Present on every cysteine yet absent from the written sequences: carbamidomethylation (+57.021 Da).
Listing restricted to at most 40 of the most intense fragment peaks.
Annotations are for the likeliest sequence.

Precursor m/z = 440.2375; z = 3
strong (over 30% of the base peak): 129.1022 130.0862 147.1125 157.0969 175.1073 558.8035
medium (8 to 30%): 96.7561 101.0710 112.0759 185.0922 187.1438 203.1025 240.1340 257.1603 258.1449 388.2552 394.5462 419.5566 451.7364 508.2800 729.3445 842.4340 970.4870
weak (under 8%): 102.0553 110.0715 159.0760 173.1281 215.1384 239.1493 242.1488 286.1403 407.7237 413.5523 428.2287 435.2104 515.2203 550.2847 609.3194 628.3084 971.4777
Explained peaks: [(147.1125, "y1"), (388.2552, "y3"), (451.7364, "y7 2+"), (508.2800, "y8 2+"), (558.8035, "y9 2+"), (203.1025, "b2"), (129.1022, "y1-H2O"), (130.0862, "y1-NH3"), (257.1603, "y2-H2O"), (258.1449, "y2-NH3"), (550.2847, "y9-NH3 2+"), (185.0922, "b2-H2O"), (286.1403, "b3-H2O"), (175.1073, "a2"), (187.1438, "internal-TI-CO"), (215.1384, "internal-TI"), (242.1488, "internal-IQ"), (515.2203, "internal-NRED"), (101.0710, "immonium Q"), (102.0553, "immonium E")]
Proposed sequence: TTTINREDIQK - 99%
PTMs: none; Formula: C54H95N17O21; Precursor mass error: +1.4 ppm; Intensity explained: 72%; Bonds covered: 5 of 10; Order taken from the database: N5-D8, I9-Q10

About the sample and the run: Taxon: Trichoplax sp. H2. Digestion was done with trypsin. Fragmentation by HCD; spectra measured on Q Exactive.